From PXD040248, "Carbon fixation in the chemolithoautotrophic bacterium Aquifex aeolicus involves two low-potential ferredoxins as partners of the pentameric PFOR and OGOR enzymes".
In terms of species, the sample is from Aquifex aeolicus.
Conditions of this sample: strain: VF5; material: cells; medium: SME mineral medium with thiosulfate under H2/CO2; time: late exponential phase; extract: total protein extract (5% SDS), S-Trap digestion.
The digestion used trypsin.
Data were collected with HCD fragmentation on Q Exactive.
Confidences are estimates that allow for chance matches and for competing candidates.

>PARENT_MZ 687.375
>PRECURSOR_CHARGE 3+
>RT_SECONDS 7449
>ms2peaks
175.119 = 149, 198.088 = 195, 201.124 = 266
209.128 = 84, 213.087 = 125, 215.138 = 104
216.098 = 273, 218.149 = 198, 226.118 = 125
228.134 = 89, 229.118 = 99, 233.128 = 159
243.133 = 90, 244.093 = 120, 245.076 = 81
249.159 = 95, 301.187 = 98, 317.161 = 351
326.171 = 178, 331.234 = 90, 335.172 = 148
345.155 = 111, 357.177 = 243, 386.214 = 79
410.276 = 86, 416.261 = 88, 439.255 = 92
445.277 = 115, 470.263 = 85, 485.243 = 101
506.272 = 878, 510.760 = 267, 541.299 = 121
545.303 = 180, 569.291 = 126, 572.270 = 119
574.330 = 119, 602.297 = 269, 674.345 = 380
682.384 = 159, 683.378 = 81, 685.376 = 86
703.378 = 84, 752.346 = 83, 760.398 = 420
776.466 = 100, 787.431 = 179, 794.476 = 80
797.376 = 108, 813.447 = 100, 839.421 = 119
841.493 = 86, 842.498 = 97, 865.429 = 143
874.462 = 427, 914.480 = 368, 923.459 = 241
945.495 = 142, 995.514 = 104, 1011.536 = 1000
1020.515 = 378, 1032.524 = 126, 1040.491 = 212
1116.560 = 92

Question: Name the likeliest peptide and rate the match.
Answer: EVGVKPLAFSSASLEEIQR, 99%

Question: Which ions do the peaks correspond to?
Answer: y1 (175.119); a2 (201.124); b2 (229.118); KPLA internal (410.276); y3 (416.261); y4 (545.303); y5 (674.345); b14-NH3^2 (685.376); b8-H2O (776.466); y6 (787.431); b8 (794.476); y7 (874.462); y8 (945.495); y9 (1032.524)

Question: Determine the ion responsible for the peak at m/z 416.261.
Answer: That peak, m/z 416.261, is y3: the last 3 residues (IQR), charge 1+.